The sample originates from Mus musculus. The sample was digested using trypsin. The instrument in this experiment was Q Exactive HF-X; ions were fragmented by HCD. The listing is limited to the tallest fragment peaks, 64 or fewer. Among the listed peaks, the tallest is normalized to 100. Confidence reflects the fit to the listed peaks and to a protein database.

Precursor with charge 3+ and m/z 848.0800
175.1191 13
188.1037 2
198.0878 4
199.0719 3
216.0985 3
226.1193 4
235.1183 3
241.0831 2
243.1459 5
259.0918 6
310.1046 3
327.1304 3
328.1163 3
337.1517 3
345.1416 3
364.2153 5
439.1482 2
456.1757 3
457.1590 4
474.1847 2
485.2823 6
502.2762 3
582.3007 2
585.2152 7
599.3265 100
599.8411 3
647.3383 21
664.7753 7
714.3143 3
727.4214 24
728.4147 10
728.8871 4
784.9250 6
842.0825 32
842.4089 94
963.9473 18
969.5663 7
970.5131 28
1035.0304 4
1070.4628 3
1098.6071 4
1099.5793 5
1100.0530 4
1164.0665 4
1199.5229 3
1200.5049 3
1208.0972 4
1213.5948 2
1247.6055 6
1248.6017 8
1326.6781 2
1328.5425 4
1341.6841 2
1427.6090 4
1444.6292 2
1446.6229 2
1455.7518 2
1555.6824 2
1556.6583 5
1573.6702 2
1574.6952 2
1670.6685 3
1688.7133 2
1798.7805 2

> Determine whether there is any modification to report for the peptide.
Modifications to report: none.

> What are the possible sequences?
1. QSEEEPHHLEEVENKKPGGNVR, 0.99

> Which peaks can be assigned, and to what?
175.1191 y1, 502.2762 y5, 599.3265 y6, 727.4214 y7, 364.2153 y7++, 969.5663 y9, 485.2823 y9++, 1098.6071 y10, 1455.7518 y13, 784.9250 y14++, 970.5131 y17++, 1035.0304 y18++, 1164.0665 y20++, 216.0985 b2, 345.1416 b3, 474.1847 b4, 1444.6292 b12, 1573.6702 b13, 582.3007 y6-NH3, 198.0878 b2-H2O, 199.0719 b2-NH3, 327.1304 b3-H2O, 328.1163 b3-NH3, 456.1757 b4-H2O, 457.1590 b4-NH3, 585.2152 b5-H2O, 1070.4628 b9-NH3, 1328.5425 b11-NH3, 664.7753 b11-NH3++, 1427.6090 b12-NH3, 714.3143 b12-NH3++, 1555.6824 b13-H2O, 1556.6583 b13-NH3, 1798.7805 b15-NH3, 963.9473 b16-NH3++, 188.1037 a2, 842.0825 prec-H2O+++, 842.4089 prec-NH3+++, 235.1183 internal-PH, 241.0831 internal-EE-H2O, 243.1459 internal-NK, 259.0918 internal-EE